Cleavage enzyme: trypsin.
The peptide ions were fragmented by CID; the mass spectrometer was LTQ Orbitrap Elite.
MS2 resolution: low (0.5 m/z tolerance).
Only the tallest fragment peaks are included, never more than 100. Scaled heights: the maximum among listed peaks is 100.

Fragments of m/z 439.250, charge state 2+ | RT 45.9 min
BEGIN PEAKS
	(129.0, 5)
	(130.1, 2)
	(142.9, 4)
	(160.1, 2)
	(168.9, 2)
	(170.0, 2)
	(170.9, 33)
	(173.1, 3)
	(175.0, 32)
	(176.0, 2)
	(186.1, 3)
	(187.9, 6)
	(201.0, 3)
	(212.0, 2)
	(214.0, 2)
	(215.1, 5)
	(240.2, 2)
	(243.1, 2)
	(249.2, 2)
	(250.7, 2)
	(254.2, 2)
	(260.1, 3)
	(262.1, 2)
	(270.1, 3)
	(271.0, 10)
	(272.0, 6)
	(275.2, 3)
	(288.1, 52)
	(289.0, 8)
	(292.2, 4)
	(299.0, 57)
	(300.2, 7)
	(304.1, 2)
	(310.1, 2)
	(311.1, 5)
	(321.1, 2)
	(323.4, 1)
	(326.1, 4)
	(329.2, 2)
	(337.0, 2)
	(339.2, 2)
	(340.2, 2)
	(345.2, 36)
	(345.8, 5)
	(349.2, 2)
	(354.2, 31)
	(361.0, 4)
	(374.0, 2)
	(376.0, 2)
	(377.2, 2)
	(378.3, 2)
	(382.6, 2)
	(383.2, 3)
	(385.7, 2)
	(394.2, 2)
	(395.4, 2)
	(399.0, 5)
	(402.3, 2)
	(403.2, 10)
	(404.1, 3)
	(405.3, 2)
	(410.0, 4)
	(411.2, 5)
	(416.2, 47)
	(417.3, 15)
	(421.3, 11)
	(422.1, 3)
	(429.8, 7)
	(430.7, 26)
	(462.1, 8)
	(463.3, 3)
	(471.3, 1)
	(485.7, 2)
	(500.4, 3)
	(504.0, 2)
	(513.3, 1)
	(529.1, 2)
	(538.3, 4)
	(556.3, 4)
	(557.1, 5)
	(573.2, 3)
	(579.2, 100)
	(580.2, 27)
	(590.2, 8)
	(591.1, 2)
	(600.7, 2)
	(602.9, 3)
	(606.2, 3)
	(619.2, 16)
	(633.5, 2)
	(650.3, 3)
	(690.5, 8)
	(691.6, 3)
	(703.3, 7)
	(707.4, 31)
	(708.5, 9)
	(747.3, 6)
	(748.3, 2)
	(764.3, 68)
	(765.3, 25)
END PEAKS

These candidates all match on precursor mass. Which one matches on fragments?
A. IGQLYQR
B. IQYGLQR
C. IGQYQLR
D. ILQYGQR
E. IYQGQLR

Option C: IGQYQLR. b and y ions with a match: 9 for A, 7 for B, 13 for C, 6 for D and 9 for E.

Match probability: 99%
Fragment ions: 175.0 y1, 288.1 y2, 416.2 y3, 579.2 y4, 707.4 y5, 354.2 y5++, 764.3 y6, 170.9 b2, 299.0 b3, 462.1 b4, 590.2 b5, 703.3 b6, 270.1 y2-H2O, 747.3 y6-NH3, 573.2 b5-NH3, 271.0 a3 or y2-NH3, 417.3 y3 isotope, 463.3 b4 isotope, 580.2 y4 isotope, 591.1 b5 isotope, 708.5 y5 isotope, 748.3 y6-NH3 isotope, 765.3 y6 isotope